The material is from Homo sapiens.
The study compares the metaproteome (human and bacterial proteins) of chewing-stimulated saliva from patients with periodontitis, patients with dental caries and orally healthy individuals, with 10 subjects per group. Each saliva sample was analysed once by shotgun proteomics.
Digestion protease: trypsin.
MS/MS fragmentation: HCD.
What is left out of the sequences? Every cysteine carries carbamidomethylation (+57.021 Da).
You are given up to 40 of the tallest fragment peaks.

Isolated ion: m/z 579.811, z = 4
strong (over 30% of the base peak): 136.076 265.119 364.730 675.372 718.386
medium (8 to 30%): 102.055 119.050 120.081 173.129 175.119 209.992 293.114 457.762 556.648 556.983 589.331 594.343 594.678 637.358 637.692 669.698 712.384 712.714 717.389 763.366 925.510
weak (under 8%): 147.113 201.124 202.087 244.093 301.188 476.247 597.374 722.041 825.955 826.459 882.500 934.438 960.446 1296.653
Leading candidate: YENELALRQGVEADINGLRR
Match confidence: 90%
Chemical formula: C98H162N32O33 | Theoretical neutral mass: 2315.1982 Da | Intensity explained: 66% | Backbone bonds with an ion: 8 of 19 | Order taken from the database: A6-E12, A13-D14, I15-R19
Peak annotations:
175.12 → y1 +R
364.73 → y6²⁺
457.76 → y8²⁺ +AD
556.65 → y15³⁺
594.34 → y16³⁺ +L
637.36 → y17³⁺ +E
675.37 → y18³⁺ +N
718.39 → y19³⁺ +E
293.11 → b2 +YE
826.46 → y7-NH3
825.96 → y15-NH3²⁺
882.50 → y16-NH3²⁺
265.12 → a2
244.09 → EN internal
102.06 → immonium E
136.08 → immonium Y
594.68 → y16³⁺ M+1
637.69 → y17³⁺ M+1